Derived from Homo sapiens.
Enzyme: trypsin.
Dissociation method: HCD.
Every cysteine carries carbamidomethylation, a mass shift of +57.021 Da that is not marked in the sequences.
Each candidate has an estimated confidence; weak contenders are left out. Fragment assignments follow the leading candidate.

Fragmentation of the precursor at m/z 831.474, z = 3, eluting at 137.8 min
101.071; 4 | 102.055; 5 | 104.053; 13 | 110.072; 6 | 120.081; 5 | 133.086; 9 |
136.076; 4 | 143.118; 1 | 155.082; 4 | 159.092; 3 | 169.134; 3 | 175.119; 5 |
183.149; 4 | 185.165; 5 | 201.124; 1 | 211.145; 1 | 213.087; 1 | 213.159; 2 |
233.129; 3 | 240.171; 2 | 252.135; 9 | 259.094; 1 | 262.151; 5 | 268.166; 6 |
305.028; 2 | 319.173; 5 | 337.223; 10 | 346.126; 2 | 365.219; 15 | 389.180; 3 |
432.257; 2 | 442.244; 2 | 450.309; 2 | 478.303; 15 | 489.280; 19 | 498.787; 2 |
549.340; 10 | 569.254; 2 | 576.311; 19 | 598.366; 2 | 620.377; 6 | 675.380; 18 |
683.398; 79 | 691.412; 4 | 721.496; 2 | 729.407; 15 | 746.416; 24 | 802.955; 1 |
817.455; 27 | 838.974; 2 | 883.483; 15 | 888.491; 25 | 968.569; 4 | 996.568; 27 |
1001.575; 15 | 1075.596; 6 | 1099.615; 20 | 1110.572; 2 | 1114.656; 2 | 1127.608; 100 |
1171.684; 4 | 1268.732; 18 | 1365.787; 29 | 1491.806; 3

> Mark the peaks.
175.119  y1 +R
262.151  y2 +S
319.173  y3 +G
432.257  y4 +L
489.280  y5 +G
576.311  y6 +S
675.380  y7 +V
746.416  y8 +A
817.455  y9 +A
888.491  y10 +A
1001.575  y11 +L
1114.656  y12 +L
1171.684  y13 +G
1268.732  y14 +P
1365.787  y15 +P
683.398  y15 2+
598.366  b6
729.407  b7 +M
883.483  b9 +PG
442.244  b9 2+
996.568  b10 +L
498.787  b10 2+
1127.608  b11 +M
802.955  b16 2+
1110.572  b11-NH3
968.569  a10
1099.615  a11
155.082  internal-PG
252.135  internal-PPG
268.166  internal-PGL
365.219  internal-PPGL
478.303  internal-PPGLL
549.340  internal-PPGLLA
104.053  immonium M

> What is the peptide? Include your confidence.
RALLGSMPGLMPPGLLAAAVSGLGSR
ID confidence: 0.99

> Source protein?
Interferon regulatory factor 2-binding protein 1 (IRF2BP1, Q8IU81), residues 152 to 177.

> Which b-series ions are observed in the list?
b6, b7, b9, b10, b11 and b16.